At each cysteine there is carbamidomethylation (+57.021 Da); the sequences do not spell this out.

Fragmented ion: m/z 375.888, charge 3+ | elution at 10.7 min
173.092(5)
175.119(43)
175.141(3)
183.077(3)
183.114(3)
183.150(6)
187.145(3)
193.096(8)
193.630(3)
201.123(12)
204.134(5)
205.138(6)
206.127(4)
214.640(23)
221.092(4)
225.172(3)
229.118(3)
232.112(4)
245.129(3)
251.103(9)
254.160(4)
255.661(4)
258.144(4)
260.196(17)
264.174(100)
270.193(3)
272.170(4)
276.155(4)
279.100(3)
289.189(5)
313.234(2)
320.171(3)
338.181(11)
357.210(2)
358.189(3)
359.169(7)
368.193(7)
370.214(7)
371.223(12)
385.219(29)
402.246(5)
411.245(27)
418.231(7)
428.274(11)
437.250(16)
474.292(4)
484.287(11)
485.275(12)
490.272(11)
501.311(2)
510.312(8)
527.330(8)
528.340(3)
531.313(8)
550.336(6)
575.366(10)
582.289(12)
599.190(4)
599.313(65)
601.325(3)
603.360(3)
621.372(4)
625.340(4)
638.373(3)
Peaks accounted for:
y1 175.12
internal ID-CO 201.12
y3-NH3++ 206.13
y3++ 214.64
internal ID 229.12
internal PR 254.16
y4-NH3++ 255.66
y4++ 264.17
b2 270.19
b3-NH3 368.19
parent-NH3+++ 370.21
y6++ 371.22
b3 385.22
y3-NH3 411.25
y3 428.27
b4 484.29
y8++ 485.28
y4-NH3 510.31
b5-NH3 582.29
b5 599.31
y5-NH3 625.34
Peptide candidates:
1. RIDVDVPRR	0.99
Modifications: none | Bond coverage: 7 of 8 | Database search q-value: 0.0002 | Precursor neutral mass: 1124.642 Da

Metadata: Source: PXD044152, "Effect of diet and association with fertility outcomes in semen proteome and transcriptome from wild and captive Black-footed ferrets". Sample: Mustela nigripes. Semen pellets lysed in RIPA buffer with protease/phosphatase inhibitors; S-Trap tryptic digestion; C18 nanoLC (60 min) on Orbitrap Exploris 480, data-dependent top-30 HCD acquisition; label-free quantification with MSFragger/IonQuant. The digestion used trypsin.